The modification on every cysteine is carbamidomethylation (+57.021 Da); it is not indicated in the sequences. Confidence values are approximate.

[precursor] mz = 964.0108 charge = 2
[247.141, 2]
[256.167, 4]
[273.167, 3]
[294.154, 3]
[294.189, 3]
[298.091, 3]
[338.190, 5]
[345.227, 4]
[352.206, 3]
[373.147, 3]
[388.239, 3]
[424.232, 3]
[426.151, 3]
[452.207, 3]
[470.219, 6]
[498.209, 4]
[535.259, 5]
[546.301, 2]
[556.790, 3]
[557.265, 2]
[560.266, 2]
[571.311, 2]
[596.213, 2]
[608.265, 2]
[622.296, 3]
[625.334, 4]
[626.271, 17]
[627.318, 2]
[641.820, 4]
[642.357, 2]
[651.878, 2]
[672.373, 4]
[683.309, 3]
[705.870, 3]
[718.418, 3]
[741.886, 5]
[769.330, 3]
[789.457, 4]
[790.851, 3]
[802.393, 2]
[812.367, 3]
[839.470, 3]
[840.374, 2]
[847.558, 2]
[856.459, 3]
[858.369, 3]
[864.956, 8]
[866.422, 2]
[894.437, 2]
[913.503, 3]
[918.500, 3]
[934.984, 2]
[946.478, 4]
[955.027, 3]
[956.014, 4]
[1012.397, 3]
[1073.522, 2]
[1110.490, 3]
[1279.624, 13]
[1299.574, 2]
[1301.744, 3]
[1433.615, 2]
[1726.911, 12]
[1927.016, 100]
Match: TVHCQPAVFVASLAAVEK (probable)
Chemical formula: C86H139N23O25S | Mass error: +1.9 ppm | Share of listed intensity explained: 50% | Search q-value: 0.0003 | Source protein: Malonyl-CoA-acyl carrier protein transacylase, mitochondrial (Mcat, Q8R3F5) | Observed mass: 1926.007 Da
Assignments: 470.22 (a4), 498.21 (b4), 608.27 (b5-H2O), 626.27 (b5), 705.87 (b13^2), 913.50 (y17^2), 1279.62 (b12-H2O), 1301.74 (y13), 1726.91 (y16), 1927.02 (precursor)

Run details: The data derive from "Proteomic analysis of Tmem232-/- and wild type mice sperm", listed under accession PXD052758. Sample source (organism): Mus musculus. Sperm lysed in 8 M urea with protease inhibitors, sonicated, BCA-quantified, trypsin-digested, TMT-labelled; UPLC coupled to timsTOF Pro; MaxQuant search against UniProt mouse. Sample details: material: sperm from caudal epididymis; time: 8 weeks old; multiplexed genotypes: Tmem232 knockout and wild type. Digested with trypsin. Instrument of acquisition: timsTOF Pro. Charge deconvolution was applied to those fragments whose charge was readable.